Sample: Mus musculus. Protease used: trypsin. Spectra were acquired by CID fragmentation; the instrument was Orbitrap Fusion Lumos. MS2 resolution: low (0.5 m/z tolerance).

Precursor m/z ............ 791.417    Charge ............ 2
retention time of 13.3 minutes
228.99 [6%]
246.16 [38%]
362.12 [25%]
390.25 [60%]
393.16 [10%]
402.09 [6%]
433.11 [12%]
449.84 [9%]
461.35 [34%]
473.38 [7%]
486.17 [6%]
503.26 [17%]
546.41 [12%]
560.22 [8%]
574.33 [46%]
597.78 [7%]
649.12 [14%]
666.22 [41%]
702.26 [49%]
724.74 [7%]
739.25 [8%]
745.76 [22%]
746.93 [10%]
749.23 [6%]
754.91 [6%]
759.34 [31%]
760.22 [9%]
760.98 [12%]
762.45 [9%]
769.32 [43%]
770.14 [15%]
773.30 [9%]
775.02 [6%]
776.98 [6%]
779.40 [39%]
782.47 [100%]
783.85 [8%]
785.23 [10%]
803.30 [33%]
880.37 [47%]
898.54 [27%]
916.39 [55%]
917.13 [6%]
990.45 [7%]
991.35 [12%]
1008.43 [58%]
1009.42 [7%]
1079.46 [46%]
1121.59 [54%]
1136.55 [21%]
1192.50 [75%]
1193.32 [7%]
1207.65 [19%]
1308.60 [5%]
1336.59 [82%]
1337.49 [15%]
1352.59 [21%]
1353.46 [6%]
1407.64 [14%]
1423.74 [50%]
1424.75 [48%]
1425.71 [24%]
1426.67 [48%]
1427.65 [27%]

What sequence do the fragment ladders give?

The precursor sits at m/z 791.417 with charge 2+, so the neutral mass is 1580.819 Da.

In the y series, reading runs from the C-terminus and begins at water plus a proton (19.018):
y2 246.16: +227.14 = a gap, perhaps A + R, or L/I + N, or Q + V
y? 503.26: +257.10 = a gap, perhaps A + W, or C(+57.02) + P, or E + Q, or R + T
y? 666.22: +162.96 = Y
y? 779.40: +113.18 = L/I
y? 880.37: +100.97 = T
y? 1008.43: +128.06 = Q
y? 1121.59: +113.16 = L/I
y? 1192.50: +70.91 = A
From the final y ion to the full peptide (MH+): 389.33 = C(+57.02) with the terminal +229.16

For the b series, read from the N-terminus and start from a proton (1.007):
b2 461.35: +460.34 = a gap, perhaps A + C(+57.02), after taking off the terminal +229.16
b3 574.33: +112.98 = L/I
b4 702.26: +127.93 = Q
b5 803.30: +101.04 = T
b6 916.39: +113.09 = L/I
b7 1079.46: +163.07 = Y
b8 1136.55: +57.09 = G
b9 1207.65: +71.10 = A
b10 1336.59: +128.94 = E
b11 1407.64: +71.05 = A
Delta mass, final b ion to full peptide (MH+ minus water): 156.18 = R

The matched peptide reads (tmt)-C(cam)ALQTIYGAEAR and has a calculated mass of 1580.818 Da. The mass differences alone cannot distinguish L from I.

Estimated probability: 0.99
Peaks accounted for: 246.16 -> y(2), 503.26 -> y(5), 666.22 -> y(6), 779.40 -> y(7), 880.37 -> y(8), 1008.43 -> y(9), 1121.59 -> y(10), 1192.50 -> y(11), 461.35 -> b(2), 574.33 -> b(3), 702.26 -> b(4), 803.30 -> b(5), 916.39 -> b(6), 1079.46 -> b(7), 1136.55 -> b(8), 1207.65 -> b(9), 1336.59 -> b(10), 1407.64 -> b(11), 228.99 -> y(2)-NH3, 486.17 -> y(5)-NH3, 649.12 -> y(6)-NH3, 990.45 -> y(9)-H2O, 991.35 -> y(9)-NH3, 785.23 -> b(5)-H2O, 898.54 -> b(6)-H2O, 362.12 -> a(1), 433.11 -> a(2), 546.41 -> a(3), 1308.60 -> a(10), 390.25 -> b(1) or y(7)^2+, 782.47 -> parent-H2O^2+, 1009.42 -> y(9) isotope, 1193.32 -> y(11) isotope, 1337.49 -> b(10) isotope